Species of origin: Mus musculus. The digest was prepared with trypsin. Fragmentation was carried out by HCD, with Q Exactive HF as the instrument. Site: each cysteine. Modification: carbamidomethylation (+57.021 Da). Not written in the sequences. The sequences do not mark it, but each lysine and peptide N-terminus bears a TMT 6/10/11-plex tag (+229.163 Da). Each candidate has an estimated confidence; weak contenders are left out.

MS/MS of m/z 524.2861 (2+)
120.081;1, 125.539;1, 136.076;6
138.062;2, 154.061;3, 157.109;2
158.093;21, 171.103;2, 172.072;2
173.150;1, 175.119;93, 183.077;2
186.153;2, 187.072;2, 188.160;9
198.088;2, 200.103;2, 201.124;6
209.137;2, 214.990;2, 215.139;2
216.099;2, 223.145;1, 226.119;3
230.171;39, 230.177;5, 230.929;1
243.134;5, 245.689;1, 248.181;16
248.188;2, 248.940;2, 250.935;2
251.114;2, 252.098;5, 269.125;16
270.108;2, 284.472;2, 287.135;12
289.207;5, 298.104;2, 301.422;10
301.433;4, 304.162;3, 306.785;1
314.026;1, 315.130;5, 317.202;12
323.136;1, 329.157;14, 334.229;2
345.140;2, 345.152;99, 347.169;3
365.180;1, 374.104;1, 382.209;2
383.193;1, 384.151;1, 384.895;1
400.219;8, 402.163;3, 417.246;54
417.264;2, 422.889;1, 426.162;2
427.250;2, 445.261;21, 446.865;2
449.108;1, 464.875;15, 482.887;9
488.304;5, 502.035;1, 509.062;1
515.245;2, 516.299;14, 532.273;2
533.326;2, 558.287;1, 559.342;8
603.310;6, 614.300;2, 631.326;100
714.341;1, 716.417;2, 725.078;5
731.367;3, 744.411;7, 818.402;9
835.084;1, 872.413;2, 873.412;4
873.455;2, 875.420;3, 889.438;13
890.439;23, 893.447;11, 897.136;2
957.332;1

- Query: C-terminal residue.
  That is arginine (R).

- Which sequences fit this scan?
  SQADIER
Reliability: 99%

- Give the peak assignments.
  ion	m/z
y1-H2O	157.109
y1-NH3	158.093
y1	175.119
int. AD	187.072
int. QA	200.103
int. IE-CO	215.139
intact tag	230.171
int. IE	243.134
y2-NH3	287.135
a1	289.207
y2	304.162
int. QAD	315.130
b1	317.202
y3-NH3	400.219
y3	417.246
a2	417.264
b2-H2O	427.250
b2	445.261
a3	488.304
y4-NH3	515.245
b3	516.299
y4	532.273
y5	603.310
b4-NH3	614.300
b4	631.326
y6-NH3	714.341
a5	716.417
y6	731.367
b5	744.411
b6	873.455